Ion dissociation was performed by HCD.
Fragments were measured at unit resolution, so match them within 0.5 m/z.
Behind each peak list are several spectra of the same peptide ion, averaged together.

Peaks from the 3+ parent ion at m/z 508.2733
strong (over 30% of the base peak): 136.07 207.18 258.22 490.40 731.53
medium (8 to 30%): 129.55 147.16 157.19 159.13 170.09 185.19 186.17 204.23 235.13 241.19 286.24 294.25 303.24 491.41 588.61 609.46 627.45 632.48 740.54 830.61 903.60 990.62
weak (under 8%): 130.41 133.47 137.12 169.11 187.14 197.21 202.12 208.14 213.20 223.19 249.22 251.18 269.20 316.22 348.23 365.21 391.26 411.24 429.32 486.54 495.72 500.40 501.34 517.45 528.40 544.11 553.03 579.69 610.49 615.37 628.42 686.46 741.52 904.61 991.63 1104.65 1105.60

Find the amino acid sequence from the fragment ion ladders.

The precursor ion (m/z 508.2733, charge 3+) has a neutral mass of 1521.798 Da.

y series, C-terminal end first, starting from the mass of water plus a proton (19.018):
y1 147.16: +128.14 = K/Q
y2 294.25: +147.09 = F
y4 490.40: +196.15 = a gap that may be P + V (this step gives no order)
y5 627.45: +137.05 = H
y6 740.54: +113.09 = L/I
y7 903.60: +163.06 = Y
y8 990.62: +87.02 = S
y9 1104.65: +114.03 = N
Remainder from the last y ion to MH+: 418.16 = residues left unassigned

b series from the N-terminal end, starting value H+ (1.007):
b 235.13: +234.12 = residues left unassigned
b 348.23: +113.10 = L/I

From b 348.23, y 1104.65 and the neutral mass: 70.93 = A

That gives (234.12 Da)LANSYLH(196.15 Da)F(K/Q); these steps do not settle the rest. L is written for L/I.

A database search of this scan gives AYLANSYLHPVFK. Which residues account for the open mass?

234.12: AY, 234.100 by calculation
196.15: PV, 196.121 by calculation
The peptide's calculated mass is 1521.798 Da.

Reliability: 99%
Fragment ions:
147.16  y1
294.25  y2
197.21  y3 2+
490.40  y4
627.45  y5
740.54  y6
903.60  y7
990.62  y8
1104.65  y9
553.03  y9 2+
588.61  y10 2+
235.13  b2
348.23  b3
517.45  b9 2+
615.37  b11 2+
609.46  y5-H2O
207.18  a2
391.26  a4
136.07  immonium Y
491.41  y4 iso1
628.42  y5 iso1
741.52  y6 iso1
904.61  y7 iso1
991.63  y8 iso1
1105.60  y9 iso1